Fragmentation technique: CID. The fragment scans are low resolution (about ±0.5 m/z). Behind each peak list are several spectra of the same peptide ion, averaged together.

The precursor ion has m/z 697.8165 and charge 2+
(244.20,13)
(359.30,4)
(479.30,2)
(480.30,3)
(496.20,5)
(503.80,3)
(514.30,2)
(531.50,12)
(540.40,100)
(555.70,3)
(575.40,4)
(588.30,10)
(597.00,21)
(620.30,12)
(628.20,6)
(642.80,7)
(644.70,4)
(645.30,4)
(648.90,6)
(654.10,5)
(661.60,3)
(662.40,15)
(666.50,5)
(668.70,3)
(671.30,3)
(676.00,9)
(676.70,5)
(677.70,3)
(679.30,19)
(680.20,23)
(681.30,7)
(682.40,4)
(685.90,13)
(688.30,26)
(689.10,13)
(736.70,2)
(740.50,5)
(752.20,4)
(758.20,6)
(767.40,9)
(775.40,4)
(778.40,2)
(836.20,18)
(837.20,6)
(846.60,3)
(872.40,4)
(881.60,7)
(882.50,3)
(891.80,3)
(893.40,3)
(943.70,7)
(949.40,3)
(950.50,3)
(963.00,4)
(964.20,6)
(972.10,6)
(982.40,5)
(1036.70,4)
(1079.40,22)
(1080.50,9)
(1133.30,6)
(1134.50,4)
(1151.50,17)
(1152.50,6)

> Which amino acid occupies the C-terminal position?
Lysine, i.e. K.

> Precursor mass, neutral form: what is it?
The neutral mass is 1393.618 Da, from (m/z − 1.00728) × 2.

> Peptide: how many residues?
Length: 12 residues.

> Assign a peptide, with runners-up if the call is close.
SDLPTNFNM(+15.99)DPK
Assignment confidence: firm
Also possible: none

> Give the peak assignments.
540.40 y(9) 2+ | 1079.40 y(9) | 597.00 y(10) 2+ | 1151.50 b(10) | 244.20 y(2) | 531.50 y(9)-H2O 2+ | 620.30 y(5) | 767.40 y(6) | 1080.50 y(9) isotope | 1152.50 b(10) isotope | 982.40 y(8) | 496.20 b(5)-H2O | 872.40 b(8)-NH3 | 775.40 b(7) | 359.30 y(3) | 514.30 b(5)

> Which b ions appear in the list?
b5, b7 and b10.

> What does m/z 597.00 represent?
m/z: 597.00 | Ion: y(10) 2+ | Description: the last 10 residues (LPTNFNMDPK), charge 2+